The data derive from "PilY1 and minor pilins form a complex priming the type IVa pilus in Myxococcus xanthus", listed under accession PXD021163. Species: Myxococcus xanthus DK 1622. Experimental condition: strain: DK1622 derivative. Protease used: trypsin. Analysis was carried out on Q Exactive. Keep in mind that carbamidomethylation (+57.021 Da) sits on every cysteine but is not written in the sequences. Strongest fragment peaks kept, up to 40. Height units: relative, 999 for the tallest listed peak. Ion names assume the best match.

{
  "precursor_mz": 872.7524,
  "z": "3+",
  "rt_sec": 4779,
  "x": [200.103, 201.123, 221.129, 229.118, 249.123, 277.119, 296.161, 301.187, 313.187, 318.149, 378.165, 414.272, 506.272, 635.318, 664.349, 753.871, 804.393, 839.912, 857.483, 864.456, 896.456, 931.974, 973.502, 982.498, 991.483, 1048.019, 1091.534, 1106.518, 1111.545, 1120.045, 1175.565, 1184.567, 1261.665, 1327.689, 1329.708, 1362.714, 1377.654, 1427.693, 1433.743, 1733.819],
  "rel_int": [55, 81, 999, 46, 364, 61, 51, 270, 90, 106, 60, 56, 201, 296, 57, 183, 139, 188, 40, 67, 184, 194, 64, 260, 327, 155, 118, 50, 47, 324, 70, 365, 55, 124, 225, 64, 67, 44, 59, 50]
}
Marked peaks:
y4: 506.272
y5 +E: 635.318
y9: 991.483
y10 +N[Deamidated]: 1106.518
y13^2 +PFR: 753.871
y14^2 +T: 804.393
y15^2 +A: 839.912
y16^2 +L: 896.456
y17^2 +A: 931.974
y18^2 +T: 982.498
y19^2 +M: 1048.019
y20^2 +S: 1091.534
y21^2 +G: 1120.045
y22^2 +E: 1184.567
b2 +TF: 249.123
b3 +E: 378.165
y22-18^2: 1175.565
a2: 221.129
internal-LD-28: 201.123
internal-LD: 229.118
internal-FE: 277.119
Ranking:
* TFEGSMTALATPFRN[Deamidated]GALDEPAYR (firm, 98%)
Error: +1.1 ppm; Bonds covered: 14 of 23; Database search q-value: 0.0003; Observed mass: 2615.235 Da